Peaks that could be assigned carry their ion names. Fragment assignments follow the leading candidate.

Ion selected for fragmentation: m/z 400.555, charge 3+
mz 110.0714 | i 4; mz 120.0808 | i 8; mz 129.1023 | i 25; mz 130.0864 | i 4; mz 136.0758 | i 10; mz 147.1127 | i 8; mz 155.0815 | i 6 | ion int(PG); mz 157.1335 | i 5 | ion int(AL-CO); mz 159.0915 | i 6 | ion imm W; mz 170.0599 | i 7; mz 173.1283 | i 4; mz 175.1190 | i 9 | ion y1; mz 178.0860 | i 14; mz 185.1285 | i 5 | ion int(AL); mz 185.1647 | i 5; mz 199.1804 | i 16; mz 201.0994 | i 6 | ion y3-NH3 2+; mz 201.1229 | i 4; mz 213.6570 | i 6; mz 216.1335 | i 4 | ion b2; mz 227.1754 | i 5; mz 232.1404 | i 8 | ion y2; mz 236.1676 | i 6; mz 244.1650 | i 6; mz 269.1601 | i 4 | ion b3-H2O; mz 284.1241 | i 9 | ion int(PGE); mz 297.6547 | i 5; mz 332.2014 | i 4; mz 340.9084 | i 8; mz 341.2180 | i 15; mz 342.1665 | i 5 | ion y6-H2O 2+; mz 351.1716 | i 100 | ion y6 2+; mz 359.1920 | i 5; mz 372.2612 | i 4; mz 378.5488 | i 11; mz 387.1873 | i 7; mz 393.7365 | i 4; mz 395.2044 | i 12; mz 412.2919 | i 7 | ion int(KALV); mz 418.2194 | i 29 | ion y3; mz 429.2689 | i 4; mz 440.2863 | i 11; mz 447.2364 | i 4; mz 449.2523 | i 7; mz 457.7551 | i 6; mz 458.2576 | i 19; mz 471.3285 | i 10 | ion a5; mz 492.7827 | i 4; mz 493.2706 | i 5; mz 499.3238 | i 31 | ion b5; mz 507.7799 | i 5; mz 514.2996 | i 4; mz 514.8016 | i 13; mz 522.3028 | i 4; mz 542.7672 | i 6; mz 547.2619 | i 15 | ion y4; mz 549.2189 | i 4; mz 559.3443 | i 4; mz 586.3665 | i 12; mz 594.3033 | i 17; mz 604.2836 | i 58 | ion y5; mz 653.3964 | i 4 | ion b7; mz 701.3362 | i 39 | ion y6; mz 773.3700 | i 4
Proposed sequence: SKALVPGEWGR 99%
Modified residues: none | Chemical formula: C54H86N16O15 | Calculated monoisotopic mass: 1198.6459 Da | Intensity explained: 52% | Backbone bonds with an ion: 7 of 10 | Neutral mass: 1198.643 Da | Order not fixed by the main ion series: S1-K2, A3-V5

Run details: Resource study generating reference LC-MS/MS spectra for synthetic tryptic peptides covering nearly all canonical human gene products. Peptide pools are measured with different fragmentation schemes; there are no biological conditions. The sample: run type: standard. Peptides were fragmented with HCD. No biological sample was used; the peptides were synthesised.